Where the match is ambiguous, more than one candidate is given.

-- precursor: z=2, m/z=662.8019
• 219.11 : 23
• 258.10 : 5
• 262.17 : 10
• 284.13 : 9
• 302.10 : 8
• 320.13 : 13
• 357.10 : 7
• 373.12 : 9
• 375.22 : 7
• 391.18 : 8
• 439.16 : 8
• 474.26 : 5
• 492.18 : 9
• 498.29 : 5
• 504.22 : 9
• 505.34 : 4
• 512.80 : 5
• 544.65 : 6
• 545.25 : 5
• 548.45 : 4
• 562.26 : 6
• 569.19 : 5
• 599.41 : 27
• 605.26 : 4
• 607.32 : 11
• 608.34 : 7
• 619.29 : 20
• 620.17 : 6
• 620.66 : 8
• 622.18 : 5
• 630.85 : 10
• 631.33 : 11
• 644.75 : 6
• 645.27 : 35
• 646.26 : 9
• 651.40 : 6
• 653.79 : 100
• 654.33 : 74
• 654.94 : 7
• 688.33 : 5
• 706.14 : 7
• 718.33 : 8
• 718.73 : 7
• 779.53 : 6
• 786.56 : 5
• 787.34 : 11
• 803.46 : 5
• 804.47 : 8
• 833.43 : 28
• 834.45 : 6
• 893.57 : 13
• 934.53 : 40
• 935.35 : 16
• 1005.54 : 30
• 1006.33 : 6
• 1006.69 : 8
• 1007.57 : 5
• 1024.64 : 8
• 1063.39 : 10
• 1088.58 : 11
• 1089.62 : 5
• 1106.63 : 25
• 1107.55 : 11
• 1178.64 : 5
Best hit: M[Oxidation]ATATDVDEISR - 99%
Molecular formula: C52H89N15O23S | Calculated monoisotopic mass: 1323.5976 Da | Mass error: -6.3 ppm | Share of listed intensity explained: 54% | Backbone bonds with an ion: 9 of 11 | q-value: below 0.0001 | Protein match: Uncharacterized protein (AB1Y20_013119, A0AB34IMN3) | Protein positions: 58-69 | Protein's organism: Prymnesium parvum
Peaks accounted for:
y2+ 262.17
y3+ 375.22
y4+ 504.22
y5+ 619.29
y6+ 718.33
y7+ 833.43
y8+ 934.53
y9+ 1005.54
y10+ 1106.63
b2+ 219.11
b3+ 320.13
b4+ 391.18
b5+ 492.18
b6+ 607.32
b10+ 1063.39
y10-H2O+ 1088.58
b3-H2O+ 302.10
b4-H2O+ 373.12
b5-H2O+ 474.26
b7-H2O+ 688.33
b8-H2O+ 803.46
precursor-H2O++ 653.79
y5+ isotope 620.17
y7+ isotope 834.45
y8+ isotope 935.35
y10+ isotope 1107.55

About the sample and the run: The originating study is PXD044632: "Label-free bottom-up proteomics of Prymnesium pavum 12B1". Species: Prymnesium parvum. For digestion, trypsin was used. Spectra were recorded on Orbitrap Fusion using CID fragmentation. The fragment scans are low resolution (about ±0.5 m/z).